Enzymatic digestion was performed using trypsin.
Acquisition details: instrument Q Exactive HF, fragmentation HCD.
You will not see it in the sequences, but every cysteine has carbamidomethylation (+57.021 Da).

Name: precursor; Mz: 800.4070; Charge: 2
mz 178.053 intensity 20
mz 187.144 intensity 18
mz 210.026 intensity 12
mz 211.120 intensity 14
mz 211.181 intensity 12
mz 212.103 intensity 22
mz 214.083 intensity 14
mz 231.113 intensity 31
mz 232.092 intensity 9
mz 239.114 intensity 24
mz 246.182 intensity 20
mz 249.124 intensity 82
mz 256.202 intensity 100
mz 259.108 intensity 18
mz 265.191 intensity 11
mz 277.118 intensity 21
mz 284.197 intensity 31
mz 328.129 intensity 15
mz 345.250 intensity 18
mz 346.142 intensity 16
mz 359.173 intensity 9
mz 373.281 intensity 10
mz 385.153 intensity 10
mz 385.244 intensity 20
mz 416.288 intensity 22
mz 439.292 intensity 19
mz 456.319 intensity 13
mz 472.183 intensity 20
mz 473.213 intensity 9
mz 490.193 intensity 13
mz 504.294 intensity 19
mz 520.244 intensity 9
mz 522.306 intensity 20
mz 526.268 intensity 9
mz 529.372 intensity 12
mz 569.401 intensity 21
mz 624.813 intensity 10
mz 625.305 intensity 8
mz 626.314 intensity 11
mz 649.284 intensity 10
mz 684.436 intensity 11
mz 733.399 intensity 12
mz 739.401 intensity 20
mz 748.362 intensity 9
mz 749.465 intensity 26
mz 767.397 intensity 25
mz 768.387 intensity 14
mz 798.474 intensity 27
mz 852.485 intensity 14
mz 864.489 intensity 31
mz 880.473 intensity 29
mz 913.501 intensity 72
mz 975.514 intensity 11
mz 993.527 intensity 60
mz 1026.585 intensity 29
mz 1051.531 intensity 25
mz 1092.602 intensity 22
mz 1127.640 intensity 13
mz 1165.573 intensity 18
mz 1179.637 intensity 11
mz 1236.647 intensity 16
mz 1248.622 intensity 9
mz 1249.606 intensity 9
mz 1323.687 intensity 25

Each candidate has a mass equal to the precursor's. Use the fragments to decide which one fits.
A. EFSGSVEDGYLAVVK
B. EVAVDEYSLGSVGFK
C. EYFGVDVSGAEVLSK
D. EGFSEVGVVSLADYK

Answer: A

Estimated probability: 90%
Peak identities: 249.124 a2, 993.527 y9, 284.197 internal LAV, 864.489 y8, 749.465 y7, 1323.687 y13, 416.288 y4, 1092.602 y10, 277.118 b2, 246.182 y2, 259.108 b2-H2O, 345.250 y3, 1236.647 y12, 346.142 b3-H2O, 214.083 internal SGS-H2O, 490.193 b5-H2O, 529.372 y5, 1179.637 y11, 975.514 y9-H2O, 232.092 internal SGS